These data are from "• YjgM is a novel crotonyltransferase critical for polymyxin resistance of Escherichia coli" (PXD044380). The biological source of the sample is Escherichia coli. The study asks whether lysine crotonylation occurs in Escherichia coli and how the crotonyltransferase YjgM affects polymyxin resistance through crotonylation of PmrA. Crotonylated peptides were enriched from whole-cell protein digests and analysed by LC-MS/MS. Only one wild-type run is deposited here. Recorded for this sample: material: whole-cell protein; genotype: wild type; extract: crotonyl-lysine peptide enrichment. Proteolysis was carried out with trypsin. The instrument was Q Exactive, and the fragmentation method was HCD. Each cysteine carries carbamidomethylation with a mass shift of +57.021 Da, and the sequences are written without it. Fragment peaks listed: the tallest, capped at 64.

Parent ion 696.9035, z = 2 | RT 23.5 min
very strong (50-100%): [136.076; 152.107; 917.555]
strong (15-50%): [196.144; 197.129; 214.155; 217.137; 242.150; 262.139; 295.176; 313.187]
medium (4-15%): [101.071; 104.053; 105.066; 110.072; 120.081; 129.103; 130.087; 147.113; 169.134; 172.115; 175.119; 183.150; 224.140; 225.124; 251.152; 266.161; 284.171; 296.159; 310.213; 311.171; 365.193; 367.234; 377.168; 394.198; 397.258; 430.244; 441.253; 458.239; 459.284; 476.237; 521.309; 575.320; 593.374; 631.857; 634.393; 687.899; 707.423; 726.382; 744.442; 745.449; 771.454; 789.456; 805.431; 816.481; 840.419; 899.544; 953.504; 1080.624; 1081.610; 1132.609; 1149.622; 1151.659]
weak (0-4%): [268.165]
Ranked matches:
1. QLAYPINK(+68.03)LHK [confident]
Molecular formula: C66H105N17O16 | Calculated mass: 1391.7925 Da | Error: -0.1 ppm | Backbone bonds with an ion: 8 of 10 | Organism: Escherichia coli | Precursor neutral mass: 1391.792 Da
Peaks accounted for: a1 (101.07), imm(H) (110.07), y1-H2O (129.10), y1-NH3 (130.09), imm(Y) (136.08), y1 (147.11), a2 (214.16), b2-H2O (224.14), b2-NH3 (225.12), b2 (242.15), internal-LH (251.15), y2-H2O (266.16), y2 (284.17), b3-H2O (295.18), b3-NH3 (296.16), internal-K(+68.03)L (310.21), internal-NK(+68.03) (311.17), b3 (313.19), y3 (397.26), b4-H2O (458.24), y7^2+ (459.28), internal-PINK(+68.03) (521.31), y4 (593.37), internal-PINK(+68.03)L (634.39), p-H2O^2+ (687.90), y5 (707.42), internal-PINK(+68.03)LH (771.45), y7 (917.56), y8 (1080.62), y9 (1151.66)